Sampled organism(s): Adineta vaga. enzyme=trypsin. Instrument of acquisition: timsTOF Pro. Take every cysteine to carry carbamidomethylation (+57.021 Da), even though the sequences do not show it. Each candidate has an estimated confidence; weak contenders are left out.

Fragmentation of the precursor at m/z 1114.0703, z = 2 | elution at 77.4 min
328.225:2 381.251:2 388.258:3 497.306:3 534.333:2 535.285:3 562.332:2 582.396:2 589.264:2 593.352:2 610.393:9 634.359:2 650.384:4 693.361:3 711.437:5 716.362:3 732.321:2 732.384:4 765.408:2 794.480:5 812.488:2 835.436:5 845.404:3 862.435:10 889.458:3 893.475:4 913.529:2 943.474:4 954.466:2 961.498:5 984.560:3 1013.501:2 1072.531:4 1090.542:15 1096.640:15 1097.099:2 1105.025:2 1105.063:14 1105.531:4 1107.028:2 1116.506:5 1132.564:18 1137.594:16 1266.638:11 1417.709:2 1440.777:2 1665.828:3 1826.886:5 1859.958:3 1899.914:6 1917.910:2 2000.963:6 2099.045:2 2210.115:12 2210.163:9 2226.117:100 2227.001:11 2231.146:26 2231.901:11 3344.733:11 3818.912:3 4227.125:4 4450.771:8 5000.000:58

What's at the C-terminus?
Lysine [K].

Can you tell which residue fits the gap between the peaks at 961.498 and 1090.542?
A residue mass of 129.043, that of glutamate (E), matches the observed gap of 129.044.

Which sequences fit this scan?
{"LLTAYGNEVEPFGADYVLQK": 0.99}

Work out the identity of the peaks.
1137.594 -> y10 | 1090.542 -> b10 | 1105.063 -> precursor-H2O^2 | 1266.638 -> y11 | 862.435 -> b8 | 2000.963 -> y18 | 1899.914 -> y17 | 961.498 -> b9 | 943.474 -> b9-H2O | 893.475 -> y8 | 1072.531 -> b10-H2O | 650.384 -> y5 | 1665.828 -> y15 | 388.258 -> y3 | 716.362 -> b7-NH3 | 845.404 -> b8-NH3 | 765.408 -> y6 | 534.333 -> a5 | 328.225 -> b3 | 562.332 -> b5 | 381.251 -> b4-H2O

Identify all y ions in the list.
y3, y5, y6, y8, y10, y11, y15, y17 and y18.

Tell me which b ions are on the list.
b3, b5, b8, b9 and b10.

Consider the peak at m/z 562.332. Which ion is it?
That peak, m/z 562.332, is b5: the first 5 residues (LLTAY), charge 1+.